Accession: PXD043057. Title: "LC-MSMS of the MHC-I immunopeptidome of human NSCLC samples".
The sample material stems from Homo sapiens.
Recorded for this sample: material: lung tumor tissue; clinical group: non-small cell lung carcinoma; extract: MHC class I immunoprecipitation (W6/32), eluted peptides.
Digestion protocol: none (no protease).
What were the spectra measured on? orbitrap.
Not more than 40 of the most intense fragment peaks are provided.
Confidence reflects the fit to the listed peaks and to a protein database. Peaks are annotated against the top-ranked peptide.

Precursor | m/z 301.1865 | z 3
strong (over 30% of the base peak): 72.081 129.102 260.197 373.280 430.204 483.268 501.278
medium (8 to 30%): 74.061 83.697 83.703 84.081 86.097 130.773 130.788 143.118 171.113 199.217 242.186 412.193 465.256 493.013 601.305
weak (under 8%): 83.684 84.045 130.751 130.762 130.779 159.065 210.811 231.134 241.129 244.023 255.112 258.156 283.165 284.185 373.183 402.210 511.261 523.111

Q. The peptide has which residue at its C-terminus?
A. Leucine or isoleucine (L/I).

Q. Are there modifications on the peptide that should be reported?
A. Modifications to report: none.

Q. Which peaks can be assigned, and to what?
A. 260.197 (y2); 373.280 (y3); 258.156 (b2); 373.183 (b3); 430.204 (b4); 242.186 (y2-18); 241.129 (b2-17); 412.193 (b4-18); 511.261 (b5-18); 74.061 (a1); 402.210 (a4); 72.081 (immonium V); 84.081 (immonium K-17); 86.097 (immonium L/I)

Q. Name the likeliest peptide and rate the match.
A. TRDGVLKL, very strong, 99%

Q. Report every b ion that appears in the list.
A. b2, b3 and b4.